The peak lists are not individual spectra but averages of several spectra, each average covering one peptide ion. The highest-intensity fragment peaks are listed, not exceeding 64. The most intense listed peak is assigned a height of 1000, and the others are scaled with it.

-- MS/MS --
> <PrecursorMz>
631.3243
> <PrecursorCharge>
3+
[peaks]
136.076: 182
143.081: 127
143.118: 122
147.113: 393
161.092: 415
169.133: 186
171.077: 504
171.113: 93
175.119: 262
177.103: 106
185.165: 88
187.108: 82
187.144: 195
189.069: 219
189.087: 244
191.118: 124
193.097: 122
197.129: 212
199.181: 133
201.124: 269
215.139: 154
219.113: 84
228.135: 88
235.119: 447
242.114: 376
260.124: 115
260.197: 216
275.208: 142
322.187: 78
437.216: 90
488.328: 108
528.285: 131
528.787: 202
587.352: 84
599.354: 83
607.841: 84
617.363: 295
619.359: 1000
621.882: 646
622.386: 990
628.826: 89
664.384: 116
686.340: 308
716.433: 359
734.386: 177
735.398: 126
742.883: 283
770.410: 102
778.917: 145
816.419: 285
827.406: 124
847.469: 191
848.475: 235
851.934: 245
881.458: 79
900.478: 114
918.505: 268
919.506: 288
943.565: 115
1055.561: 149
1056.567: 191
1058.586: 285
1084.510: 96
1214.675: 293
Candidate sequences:
#1 MGFNN(deam)LGVDNLVENVKK (50%)
#2 MGFN(deam)NLGVDNLVENVKK (45%)
Taxon: Escherichia coli
Fragment ions, assuming the first:
ion	m/z
y1	147.113
b2	189.069
y2	275.208
y5-H2O	599.354
y11++	607.841
y5	617.363
y12++	664.384
y6	716.433
y14-NH3++	770.410
y14++	778.917
y8	943.565
y9	1058.586
y11	1214.675

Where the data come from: Material from Escherichia coli was analysed. Precursors were fragmented using HCD.